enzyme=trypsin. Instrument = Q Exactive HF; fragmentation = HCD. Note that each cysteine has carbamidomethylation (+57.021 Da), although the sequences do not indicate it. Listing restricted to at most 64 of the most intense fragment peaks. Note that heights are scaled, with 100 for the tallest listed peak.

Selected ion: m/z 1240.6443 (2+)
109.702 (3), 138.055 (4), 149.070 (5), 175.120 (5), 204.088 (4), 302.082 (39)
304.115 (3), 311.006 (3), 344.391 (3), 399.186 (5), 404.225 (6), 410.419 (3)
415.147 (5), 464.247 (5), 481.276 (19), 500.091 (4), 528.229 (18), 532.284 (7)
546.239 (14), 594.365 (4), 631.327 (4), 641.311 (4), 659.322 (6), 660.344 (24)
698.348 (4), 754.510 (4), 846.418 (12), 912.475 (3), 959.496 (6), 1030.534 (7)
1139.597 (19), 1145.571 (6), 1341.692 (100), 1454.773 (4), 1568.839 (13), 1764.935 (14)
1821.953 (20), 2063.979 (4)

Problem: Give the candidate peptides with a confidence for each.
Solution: IESDTIGPVNIPVDALWGAQTQR (near certain, 99%)

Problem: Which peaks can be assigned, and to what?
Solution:
- y1, 175.12
- internal SDT, 304.12
- y3, 404.23
- b5-H2O, 528.23
- y4, 532.28
- b5, 546.24
- a6, 631.33
- b6-H2O, 641.31
- b6, 659.32
- y6, 660.34
- b7-H2O, 698.35
- y7, 846.42
- b9, 912.48
- y8, 959.50
- y9, 1030.53
- b11, 1139.60
- y10, 1145.57
- y12, 1341.69
- y13, 1454.77
- y14, 1568.84
- y16, 1764.94
- y17, 1821.95

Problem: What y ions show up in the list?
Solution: y1, y3, y4, y6, y7, y8, y9, y10, y12, y13, y14, y16 and y17.

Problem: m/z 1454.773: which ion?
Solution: It is y13 at m/z 1454.773: the last 13 residues (IPVDALWGAQTQR), charge 1+.

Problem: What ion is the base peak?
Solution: At m/z 1341.692: y12, corresponding to the last 12 residues (PVDALWGAQTQR), charge 1+.